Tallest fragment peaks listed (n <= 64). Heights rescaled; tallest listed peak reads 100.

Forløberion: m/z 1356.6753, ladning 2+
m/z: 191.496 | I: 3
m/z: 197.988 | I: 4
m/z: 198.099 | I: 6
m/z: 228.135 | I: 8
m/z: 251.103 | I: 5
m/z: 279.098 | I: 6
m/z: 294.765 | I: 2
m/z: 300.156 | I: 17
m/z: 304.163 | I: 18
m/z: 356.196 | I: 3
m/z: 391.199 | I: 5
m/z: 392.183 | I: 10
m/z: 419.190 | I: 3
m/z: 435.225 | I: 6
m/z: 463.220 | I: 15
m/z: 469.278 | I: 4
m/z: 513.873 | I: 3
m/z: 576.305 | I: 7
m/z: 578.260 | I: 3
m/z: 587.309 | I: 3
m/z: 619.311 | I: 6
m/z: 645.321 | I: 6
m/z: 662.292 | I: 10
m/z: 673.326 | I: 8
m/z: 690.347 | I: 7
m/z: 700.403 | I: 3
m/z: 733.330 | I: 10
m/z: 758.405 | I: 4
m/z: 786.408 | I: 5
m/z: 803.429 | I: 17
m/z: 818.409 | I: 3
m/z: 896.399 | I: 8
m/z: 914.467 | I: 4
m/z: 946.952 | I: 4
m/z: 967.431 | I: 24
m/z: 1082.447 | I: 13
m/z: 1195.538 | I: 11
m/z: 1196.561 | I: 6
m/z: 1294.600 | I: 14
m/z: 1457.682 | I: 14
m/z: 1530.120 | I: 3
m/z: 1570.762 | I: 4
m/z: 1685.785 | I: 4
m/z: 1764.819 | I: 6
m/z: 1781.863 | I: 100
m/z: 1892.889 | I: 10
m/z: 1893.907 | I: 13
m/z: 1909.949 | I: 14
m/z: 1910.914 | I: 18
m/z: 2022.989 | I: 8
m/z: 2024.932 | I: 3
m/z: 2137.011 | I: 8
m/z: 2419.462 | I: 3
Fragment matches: {"228.135": "internal LN", "251.103": "internal DY-CO", "279.098": "internal DY", "300.156": "b3", "304.163": "y2", "356.196": "internal NLQ", "391.199": "internal YLN", "392.183": "internal IDY", "419.190": "y3", "435.225": "a4", "463.220": "b4", "469.278": "internal LNLQ", "576.305": "b5", "662.292": "y5", "673.326": "b6-NH3", "690.347": "b6", "700.403": "internal PNLYVI", "733.330": "y6", "786.408": "b7-NH3", "803.429": "b7", "896.399": "y7", "914.467": "b8-NH3", "946.952": "y16-NH3²⁺", "967.431": "y8", "1082.447": "y9", "1195.538": "y10", "1294.600": "y11", "1457.682": "y12", "1570.762": "y13", "1764.819": "y15-NH3", "1781.863": "y15", "1892.889": "y16-NH3", "1893.907": "y16-NH3 iso1", "2022.989": "y17"}
Shortlist:
  AIDYLNLQPNLYVIDAYAGWDER (very strong, 99%)
PTMs: none
Formula: C125H182N30O38
Monoisotopic mass: 2711.3231 Da
Explained intensity: 79%
Cleavages seen: 17 of 22
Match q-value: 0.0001
Measured neutral mass: 2711.336 Da
Order taken from the database: A1-D3, P9-N10, G19-W20, E22-R23

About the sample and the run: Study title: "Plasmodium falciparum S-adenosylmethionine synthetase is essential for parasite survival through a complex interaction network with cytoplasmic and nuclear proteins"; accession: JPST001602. Digestion of the proteins employed trypsin. Which fragmentation method? HCD.